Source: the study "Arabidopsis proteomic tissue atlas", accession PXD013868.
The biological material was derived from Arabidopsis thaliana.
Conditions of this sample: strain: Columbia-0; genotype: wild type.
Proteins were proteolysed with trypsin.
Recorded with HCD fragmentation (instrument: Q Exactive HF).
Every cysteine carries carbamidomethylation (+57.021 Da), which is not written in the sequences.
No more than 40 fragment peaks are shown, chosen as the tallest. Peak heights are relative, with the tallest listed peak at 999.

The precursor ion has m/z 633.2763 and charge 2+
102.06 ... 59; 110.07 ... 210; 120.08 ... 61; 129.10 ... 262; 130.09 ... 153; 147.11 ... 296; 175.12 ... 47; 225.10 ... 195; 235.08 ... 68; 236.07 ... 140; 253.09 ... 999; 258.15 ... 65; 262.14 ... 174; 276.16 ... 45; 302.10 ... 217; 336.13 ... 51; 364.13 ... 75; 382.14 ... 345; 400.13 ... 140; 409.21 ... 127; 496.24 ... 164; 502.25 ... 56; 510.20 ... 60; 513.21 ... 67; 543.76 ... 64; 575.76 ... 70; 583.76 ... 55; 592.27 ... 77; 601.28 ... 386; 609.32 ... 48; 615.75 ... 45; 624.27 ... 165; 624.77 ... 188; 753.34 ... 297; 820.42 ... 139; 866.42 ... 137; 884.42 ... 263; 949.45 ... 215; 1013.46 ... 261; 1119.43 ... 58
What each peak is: 147.11 -> y1 | 262.14 -> y2 | 409.21 -> y3 | 496.24 -> y4 | 609.32 -> y5 | 884.42 -> y8 | 1013.46 -> y9 | 575.76 -> y10^2 | 253.09 -> b2 | 382.14 -> b3 | 510.20 -> b5 | 1119.43 -> b10 | 129.10 -> y1-H2O | 130.09 -> y1-NH3 | 820.42 -> y8-CH4SO | 543.76 -> y10-CH4SO^2 | 235.08 -> b2-H2O | 364.13 -> b3-H2O | 225.10 -> a2 | 601.28 -> prec-CH4SO^2 | 624.27 -> prec-H2O^2 | 102.06 -> immonium E | 110.07 -> immonium H | 120.08 -> immonium F | 624.77 -> prec-H2O^2 13C
Plausible peptides:
#1 DHEGAM(+15.99)LSFDK | 99%
PTMs: oxidation on M6
Formula: C53H80N14O20S
Error: -1.1 ppm
Bonds covered: 9 of 10
Neutral mass: 1264.538 Da
Order not fixed by the main ion series: G4-A5